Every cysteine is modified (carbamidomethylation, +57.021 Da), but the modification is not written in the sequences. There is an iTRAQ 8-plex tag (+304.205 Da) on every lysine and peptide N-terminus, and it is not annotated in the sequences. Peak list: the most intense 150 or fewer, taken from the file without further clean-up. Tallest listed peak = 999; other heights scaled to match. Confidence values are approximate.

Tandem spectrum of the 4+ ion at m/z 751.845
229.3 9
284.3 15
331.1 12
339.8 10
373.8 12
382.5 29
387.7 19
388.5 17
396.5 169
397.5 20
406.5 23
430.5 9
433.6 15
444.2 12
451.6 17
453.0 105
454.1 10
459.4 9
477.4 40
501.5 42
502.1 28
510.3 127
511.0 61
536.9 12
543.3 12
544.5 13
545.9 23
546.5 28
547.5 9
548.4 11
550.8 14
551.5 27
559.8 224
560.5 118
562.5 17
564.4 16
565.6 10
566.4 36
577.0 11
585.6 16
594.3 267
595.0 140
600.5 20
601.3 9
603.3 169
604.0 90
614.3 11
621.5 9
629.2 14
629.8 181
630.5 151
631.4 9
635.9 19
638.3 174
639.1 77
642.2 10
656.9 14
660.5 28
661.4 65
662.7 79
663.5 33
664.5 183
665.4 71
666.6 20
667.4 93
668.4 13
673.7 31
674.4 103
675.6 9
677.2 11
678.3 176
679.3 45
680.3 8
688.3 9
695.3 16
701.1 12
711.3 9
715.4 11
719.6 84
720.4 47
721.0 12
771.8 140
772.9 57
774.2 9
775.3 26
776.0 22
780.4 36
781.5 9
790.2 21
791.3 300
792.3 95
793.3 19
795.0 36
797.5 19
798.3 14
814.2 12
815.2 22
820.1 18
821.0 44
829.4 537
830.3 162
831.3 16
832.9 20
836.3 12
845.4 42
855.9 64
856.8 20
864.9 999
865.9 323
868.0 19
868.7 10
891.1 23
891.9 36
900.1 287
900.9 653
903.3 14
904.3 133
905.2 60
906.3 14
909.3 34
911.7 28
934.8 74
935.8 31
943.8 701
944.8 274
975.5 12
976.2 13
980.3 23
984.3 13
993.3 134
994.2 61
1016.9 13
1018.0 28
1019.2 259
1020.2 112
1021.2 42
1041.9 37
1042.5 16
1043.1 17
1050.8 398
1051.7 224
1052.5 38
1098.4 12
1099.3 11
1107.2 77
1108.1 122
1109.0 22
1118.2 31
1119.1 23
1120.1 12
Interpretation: TASNIIDVSAADSQGM(ox)EQHEYM(ox)DR - 0.99
Molecular formula: C115[13C]7H194N35[15N]O48S2; Matched intensity: 41%; Bonds covered: 9 of 23
Ions assigned: 603.3 b9^2, 678.3 b4, 679.3 b4 isotope, 771.8 y12^2, 791.3 b5, 792.3 b5 isotope, 829.4 y13^2, 864.9 y14^2, 900.1 y15^2, 904.3 b6, 905.2 b6 isotope, 943.8 y16^2, 993.3 y17^2, 1019.2 b7, 1020.2 b7 isotope, 1050.8 y18^2, 1107.2 y19^2

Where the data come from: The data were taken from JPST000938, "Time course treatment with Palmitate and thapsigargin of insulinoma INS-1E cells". Sample source (organism): Rattus rattus. Conditions of this sample: material: INS-1E insulinoma cells; strain: INS-1E. Proteins were subjected to digestion with trypsin. These are CID spectra acquired on LTQ Orbitrap Velos. Fragment tolerance: 0.5 m/z.